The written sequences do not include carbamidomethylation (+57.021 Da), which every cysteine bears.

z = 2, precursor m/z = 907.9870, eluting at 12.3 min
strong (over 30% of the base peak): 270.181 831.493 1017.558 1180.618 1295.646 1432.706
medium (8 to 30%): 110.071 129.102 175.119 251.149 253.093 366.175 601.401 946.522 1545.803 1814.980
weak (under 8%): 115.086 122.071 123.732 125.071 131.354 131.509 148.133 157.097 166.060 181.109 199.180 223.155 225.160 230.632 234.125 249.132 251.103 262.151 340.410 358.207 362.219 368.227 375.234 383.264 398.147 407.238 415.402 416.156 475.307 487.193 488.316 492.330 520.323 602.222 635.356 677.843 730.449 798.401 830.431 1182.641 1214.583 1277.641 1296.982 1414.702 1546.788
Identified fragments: 175.119 (y1); 262.151 (y2); 375.234 (y3); 488.316 (y4); 601.401 (y5); 730.449 (y6); 831.493 (y7); 946.522 (y8); 1017.558 (y9); 1180.618 (y10); 1295.646 (y11); 1432.706 (y12); 1545.803 (y13); 157.097 (b2); 270.181 (b3); 383.264 (b4); 520.323 (b5); 635.356 (b6); 358.207 (y3-NH3); 1277.641 (y11-H2O); 1414.702 (y12-H2O); 129.102 (a2); 492.330 (a5); 223.155 (int LH-CO); 251.149 (int LH); 253.093 (int HD); 366.175 (int LHD); 416.156 (int HDY); 487.193 (int HDYA); 110.071 (imm. H)
First choice: GVILHDYADTELLLSR
Est. probability: 99%
Other contenders: none
Backbone bonds with an ion: 14 of 15 | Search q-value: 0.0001 | Observed mass: 1813.959 Da | Order taken from the database: G1-V2

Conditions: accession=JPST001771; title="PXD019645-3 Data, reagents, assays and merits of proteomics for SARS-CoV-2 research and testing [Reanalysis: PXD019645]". The sample: material: cells. Proteins were digested with trypsin. The mass spectrometer used for acquisition was Orbitrap Fusion Lumos.